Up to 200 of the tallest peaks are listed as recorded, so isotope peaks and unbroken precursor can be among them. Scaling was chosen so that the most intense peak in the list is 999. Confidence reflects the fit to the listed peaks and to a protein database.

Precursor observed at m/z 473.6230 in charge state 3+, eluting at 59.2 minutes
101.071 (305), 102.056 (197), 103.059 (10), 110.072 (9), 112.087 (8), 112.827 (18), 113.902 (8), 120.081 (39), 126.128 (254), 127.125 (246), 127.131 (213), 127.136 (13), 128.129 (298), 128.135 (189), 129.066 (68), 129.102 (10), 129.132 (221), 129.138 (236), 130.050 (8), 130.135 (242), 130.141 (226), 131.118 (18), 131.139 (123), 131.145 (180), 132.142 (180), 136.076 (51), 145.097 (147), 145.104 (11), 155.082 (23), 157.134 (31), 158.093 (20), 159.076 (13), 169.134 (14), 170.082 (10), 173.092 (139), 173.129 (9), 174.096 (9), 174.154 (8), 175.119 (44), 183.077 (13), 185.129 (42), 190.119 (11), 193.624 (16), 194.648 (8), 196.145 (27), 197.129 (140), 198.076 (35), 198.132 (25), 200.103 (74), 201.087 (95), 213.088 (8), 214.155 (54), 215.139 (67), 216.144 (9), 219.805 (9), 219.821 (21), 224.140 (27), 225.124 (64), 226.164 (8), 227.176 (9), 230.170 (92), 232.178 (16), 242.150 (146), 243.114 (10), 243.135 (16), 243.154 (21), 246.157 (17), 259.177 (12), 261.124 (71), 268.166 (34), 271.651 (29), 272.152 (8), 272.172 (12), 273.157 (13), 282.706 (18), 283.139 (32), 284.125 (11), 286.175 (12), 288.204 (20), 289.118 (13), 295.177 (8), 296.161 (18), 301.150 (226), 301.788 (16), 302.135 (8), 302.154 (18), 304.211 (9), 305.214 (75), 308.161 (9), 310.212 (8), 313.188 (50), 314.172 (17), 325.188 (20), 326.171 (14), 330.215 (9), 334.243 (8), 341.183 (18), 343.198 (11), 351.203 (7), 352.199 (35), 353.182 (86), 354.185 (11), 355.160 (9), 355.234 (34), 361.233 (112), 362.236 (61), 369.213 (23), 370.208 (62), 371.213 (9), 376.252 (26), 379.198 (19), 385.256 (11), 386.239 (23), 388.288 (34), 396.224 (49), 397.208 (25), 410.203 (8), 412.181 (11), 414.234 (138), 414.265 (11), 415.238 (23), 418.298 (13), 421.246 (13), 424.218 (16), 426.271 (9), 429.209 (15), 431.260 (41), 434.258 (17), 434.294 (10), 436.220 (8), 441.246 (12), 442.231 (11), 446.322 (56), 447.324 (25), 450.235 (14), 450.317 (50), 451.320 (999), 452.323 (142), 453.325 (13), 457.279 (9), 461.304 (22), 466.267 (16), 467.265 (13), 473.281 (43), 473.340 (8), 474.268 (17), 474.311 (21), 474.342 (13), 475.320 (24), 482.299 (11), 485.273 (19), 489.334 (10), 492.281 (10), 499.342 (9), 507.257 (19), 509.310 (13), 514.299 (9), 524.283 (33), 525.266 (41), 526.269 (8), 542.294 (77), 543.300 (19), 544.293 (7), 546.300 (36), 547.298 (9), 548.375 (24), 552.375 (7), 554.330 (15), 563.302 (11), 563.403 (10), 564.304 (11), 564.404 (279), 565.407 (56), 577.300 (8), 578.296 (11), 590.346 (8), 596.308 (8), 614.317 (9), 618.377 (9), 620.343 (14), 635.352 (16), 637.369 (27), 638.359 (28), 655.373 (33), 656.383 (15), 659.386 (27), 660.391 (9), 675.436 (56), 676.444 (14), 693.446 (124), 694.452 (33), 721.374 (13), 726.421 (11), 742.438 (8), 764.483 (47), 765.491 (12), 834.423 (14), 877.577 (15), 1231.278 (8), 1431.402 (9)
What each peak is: 101.071 [imm. Q] | 102.056 [imm. E] | 103.059 [imm. E iso1] | 126.128 [reporter ion] | 127.125 [reporter ion] | 127.131 [reporter ion] | 127.136 [reporter ion] | 128.129 [reporter ion] | 128.135 [reporter ion] | 129.132 [reporter ion] | 129.138 [reporter ion] | 130.135 [reporter ion] | 130.141 [reporter ion] | 131.139 [reporter ion] | 131.145 [reporter ion] | 132.142 [reporter ion] | 145.097 [a2] | 155.082 [b2-H2O] | 157.134 [int. LA-CO] | 173.092 [b2] | 174.096 [b2 iso1] | 183.077 [int. AE-H2O] | 185.129 [int. LA] | 200.103 [int. AQ] | 201.087 [int. AE] | 214.155 [int. QL-CO] | 215.139 [int. EI-CO] | 216.144 [int. EI-CO iso1] | 225.124 [int. EI-H2O] | 226.164 [y1++] | 242.150 [int. QL] | 243.135 [int. EI] | 243.154 [int. QL iso1] | 273.157 [a3] | 282.706 [y2++] | 283.139 [b3-H2O] | 284.125 [b3-NH3] | 296.161 [int. LAE-H2O] | 301.150 [b3] | 302.154 [b3 iso1] | 305.214 [intact tag] | 313.188 [int. AQL] | 314.172 [int. LAE] | 355.234 [int. LQL] | 370.208 [int. QLQ] | 371.213 [int. QLQ iso1] | 386.239 [a4] | 396.224 [b4-H2O] | 397.208 [b4-NH3] | 414.234 [b4] | 415.238 [b4 iso1] | 426.271 [int. LQLA] | 434.294 [y1-NH3] | 441.246 [int. AQLQ] | 442.231 [int. QLAE] | 451.320 [y1] | 452.323 [y1 iso1] | 453.325 [y1 iso2] | 514.299 [a5] | 524.283 [b5-H2O] | 525.266 [b5-NH3] | 526.269 [b5-NH3 iso1] | 542.294 [b5] | 543.300 [b5 iso1] | 564.404 [y2] | 565.407 [y2 iso1] | 637.369 [b6-H2O] | 655.373 [b6] | 675.436 [y3-H2O] | 676.444 [y3-H2O iso1] | 693.446 [y3] | 694.452 [y3 iso1] | 726.421 [b7] | 764.483 [y4] | 765.491 [y4 iso1]
Best candidate: TAQLQLAEIK(tmtpro)
Certainty: 0.99
Modifications: a TMTpro tag on K10 | Elemental formula: C57[13C]7H112N14[15N]2O19 | Precursor mass error: +0.5 ppm | Intensity explained: 73% | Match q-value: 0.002

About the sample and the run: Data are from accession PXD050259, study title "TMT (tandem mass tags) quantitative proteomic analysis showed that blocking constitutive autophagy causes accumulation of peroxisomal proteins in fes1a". Derived from Arabidopsis thaliana. Experimental condition: material: seedlings; medium: MS solid medium. Proteolysis: trypsin. Acquisition: HCD on Q Exactive HF.